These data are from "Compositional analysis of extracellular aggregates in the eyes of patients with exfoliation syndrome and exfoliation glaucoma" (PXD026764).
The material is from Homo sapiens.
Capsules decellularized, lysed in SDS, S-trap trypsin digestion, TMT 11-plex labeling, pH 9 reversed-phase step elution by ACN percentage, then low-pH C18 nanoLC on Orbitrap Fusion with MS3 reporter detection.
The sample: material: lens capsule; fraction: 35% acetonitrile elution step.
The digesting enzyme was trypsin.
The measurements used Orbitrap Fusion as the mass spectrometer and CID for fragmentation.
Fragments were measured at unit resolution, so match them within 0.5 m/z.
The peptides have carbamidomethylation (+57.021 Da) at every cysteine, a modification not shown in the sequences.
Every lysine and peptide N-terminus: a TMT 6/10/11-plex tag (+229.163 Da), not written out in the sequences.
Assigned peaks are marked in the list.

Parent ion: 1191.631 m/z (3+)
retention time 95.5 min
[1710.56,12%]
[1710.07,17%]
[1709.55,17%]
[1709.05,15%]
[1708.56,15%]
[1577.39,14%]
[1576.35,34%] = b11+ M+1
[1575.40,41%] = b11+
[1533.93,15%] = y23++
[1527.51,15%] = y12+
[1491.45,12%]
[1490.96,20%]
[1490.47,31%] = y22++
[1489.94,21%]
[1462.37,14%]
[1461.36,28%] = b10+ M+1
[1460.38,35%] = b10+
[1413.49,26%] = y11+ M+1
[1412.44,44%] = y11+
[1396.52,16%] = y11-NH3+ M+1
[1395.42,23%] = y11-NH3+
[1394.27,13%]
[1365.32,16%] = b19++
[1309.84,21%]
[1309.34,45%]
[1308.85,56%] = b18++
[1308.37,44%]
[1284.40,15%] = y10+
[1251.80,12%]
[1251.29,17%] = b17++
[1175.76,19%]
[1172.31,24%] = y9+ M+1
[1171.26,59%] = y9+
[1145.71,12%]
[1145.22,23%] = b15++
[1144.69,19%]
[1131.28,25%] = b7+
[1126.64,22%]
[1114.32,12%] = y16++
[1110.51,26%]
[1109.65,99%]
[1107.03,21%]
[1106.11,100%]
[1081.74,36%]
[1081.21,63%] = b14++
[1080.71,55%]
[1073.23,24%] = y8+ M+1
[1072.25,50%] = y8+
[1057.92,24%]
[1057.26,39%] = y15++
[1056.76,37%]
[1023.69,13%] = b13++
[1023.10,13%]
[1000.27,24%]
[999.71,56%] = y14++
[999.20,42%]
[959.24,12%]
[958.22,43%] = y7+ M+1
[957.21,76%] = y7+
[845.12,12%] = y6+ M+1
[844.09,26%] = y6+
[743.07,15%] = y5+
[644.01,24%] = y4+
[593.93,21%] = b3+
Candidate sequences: {"NYSPYYNTIDDLKDQIVDLTVGNN(-nh3)K": "35%", "NYSPYYNTIDDLKDQIVDLTVGN(-nh3)NK": "35%"}
The peaks do not settle the modification site.